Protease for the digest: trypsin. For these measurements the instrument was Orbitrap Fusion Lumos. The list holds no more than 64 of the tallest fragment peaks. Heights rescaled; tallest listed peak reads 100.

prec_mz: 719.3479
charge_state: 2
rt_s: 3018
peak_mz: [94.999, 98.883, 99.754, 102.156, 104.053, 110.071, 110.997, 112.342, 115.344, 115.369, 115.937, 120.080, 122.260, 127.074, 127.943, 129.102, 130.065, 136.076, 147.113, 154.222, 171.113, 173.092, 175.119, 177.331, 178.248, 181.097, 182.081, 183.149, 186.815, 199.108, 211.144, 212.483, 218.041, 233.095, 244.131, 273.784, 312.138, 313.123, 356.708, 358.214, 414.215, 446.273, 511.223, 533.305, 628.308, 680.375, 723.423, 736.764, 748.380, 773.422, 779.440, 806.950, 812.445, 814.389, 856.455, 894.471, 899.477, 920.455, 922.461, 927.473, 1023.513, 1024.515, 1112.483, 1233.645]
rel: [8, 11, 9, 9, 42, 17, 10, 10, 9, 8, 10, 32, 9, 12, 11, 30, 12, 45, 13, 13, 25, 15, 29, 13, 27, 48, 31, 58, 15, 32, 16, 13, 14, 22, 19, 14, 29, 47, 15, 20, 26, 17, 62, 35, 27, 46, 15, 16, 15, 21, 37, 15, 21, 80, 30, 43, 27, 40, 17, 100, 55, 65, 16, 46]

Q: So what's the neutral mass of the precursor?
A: 1436.681 Da, found by subtracting 1.00728 from the m/z and multiplying the difference by 2.

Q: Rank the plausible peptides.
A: LYHVDWIPTMY
Match confidence: very high

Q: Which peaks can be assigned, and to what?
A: 927.473 [b7]; 814.389 [b6]; 511.223 [y4]; 313.123 [y2]; 136.076 [Y immonium]; 104.053 [M immonium]; 182.081 [y1]; 899.477 [a7]; 628.308 [b5]; 414.215 [b3]; 110.071 [H immonium]

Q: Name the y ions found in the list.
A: y1, y2 and y4.

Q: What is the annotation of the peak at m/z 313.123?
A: Peak m/z 313.123 -> y2: the last 2 residues (MY), charge 1+.

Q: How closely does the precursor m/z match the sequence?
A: The theoretical value, m/z 719.3472, yields a relative error of +1.0 ppm.